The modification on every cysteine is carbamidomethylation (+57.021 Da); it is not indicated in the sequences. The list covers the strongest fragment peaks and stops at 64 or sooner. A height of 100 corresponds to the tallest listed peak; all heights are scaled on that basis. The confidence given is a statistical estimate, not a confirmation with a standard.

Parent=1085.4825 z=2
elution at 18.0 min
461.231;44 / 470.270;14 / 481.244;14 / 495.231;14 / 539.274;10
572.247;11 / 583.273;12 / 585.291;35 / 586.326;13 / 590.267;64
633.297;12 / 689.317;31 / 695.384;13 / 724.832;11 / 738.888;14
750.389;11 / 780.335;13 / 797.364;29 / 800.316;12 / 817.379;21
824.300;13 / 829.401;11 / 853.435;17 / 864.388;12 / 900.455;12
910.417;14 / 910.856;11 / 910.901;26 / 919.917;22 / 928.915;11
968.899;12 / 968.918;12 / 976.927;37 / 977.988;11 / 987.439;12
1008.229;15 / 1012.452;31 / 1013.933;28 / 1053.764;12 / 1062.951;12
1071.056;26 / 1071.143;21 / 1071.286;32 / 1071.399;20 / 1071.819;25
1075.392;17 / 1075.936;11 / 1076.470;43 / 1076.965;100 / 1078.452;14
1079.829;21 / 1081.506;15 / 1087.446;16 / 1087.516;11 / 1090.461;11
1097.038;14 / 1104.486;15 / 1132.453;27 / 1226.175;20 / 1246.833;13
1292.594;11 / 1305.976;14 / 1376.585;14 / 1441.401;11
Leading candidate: QANRDPDAGIDEAQVEQDAQ
Match probability: 0.75
Other candidates: something unlisted (0.25)
Observed mass: 2168.950 Da
Annotated peaks:
* 1076.97 = precursor-NH3++
* 590.27 = y5
* 1076.47 = precursor-H2O++
* 976.93 = b18++
* 585.29 = b5
* 1012.45 = b19++
* 689.32 = y6
* 797.36 = b7
* 1132.45 = y10
* 910.90 = b17-NH3++
* 919.92 = y17-H2O++
* 817.38 = y7
* 910.42 = b17-H2O++
* 780.34 = b7-NH3
* 800.32 = y7-NH3
* 633.30 = b12-NH3++
* 572.25 = y5-H2O
* 928.92 = y17++

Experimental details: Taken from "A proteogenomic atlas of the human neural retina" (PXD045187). The sample was obtained from Homo sapiens. Sample details: material: neural retina; clinical group: healthy (no visual impairment). For digestion, chymotrypsin was used. Acquisition was done on timsTOF Pro 2.